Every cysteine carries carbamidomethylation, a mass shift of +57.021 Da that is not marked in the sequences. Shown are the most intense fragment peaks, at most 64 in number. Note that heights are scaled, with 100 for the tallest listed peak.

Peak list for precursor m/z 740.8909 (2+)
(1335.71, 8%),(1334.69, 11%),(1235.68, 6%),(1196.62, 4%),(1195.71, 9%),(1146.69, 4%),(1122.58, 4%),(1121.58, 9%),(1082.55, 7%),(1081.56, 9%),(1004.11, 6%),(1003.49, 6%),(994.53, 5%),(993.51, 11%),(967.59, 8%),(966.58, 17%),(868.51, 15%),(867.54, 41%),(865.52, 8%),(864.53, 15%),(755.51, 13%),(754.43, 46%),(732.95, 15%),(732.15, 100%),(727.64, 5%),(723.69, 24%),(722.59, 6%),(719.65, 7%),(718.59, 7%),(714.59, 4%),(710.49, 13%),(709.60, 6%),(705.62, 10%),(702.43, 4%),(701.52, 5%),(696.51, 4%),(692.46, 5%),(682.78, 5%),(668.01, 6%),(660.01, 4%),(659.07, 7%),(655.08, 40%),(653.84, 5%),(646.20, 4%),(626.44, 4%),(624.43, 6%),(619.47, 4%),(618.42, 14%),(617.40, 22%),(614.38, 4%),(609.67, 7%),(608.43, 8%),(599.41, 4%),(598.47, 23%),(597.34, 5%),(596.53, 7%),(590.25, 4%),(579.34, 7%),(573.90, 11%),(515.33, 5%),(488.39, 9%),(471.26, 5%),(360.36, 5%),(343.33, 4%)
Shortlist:
1. ATLNDVLHEQNVK, near certain, 99%
Mods: none | Elemental formula: C63H105N19O22 | Theoretical neutral mass: 1479.7682 Da | Bonds covered: 12 of 12 | Measured neutral mass: 1479.767 Da | Residues the ladder does not order: none
Fragment assignments:
m/z 360.36: y3
m/z 488.39: y4
m/z 617.40: y5
m/z 754.43: y6
m/z 867.54: y7
m/z 966.58: y8
m/z 1081.56: y9
m/z 1195.71: y10
m/z 598.47: y10^2
m/z 655.08: y11^2
m/z 705.62: y12^2
m/z 515.33: b5
m/z 614.38: b6
m/z 864.53: b8
m/z 993.51: b9
m/z 1121.58: b10
m/z 1235.68: b11
m/z 1334.69: b12
m/z 343.33: y3-NH3
m/z 471.26: y4-NH3
m/z 710.49: b7-NH3
m/z 732.15: parent-H2O^2
m/z 755.51: y6 13C
m/z 865.52: b8 13C
m/z 868.51: y7 13C
m/z 967.59: y8 13C
m/z 994.53: b9 13C
m/z 1082.55: y9 13C
m/z 1122.58: b10 13C
m/z 1196.62: y10 13C
m/z 1335.71: b12 13C

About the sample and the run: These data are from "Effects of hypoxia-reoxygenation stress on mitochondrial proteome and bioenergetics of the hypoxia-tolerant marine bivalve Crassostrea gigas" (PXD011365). Source organism: Magallana gigas. Sample conditions: material: gill mitochondria; extract: phosphoprotein-enriched mitochondrial proteins. The protease here was trypsin. Fragmentation: CID. MS2 resolution: low (0.5 m/z tolerance).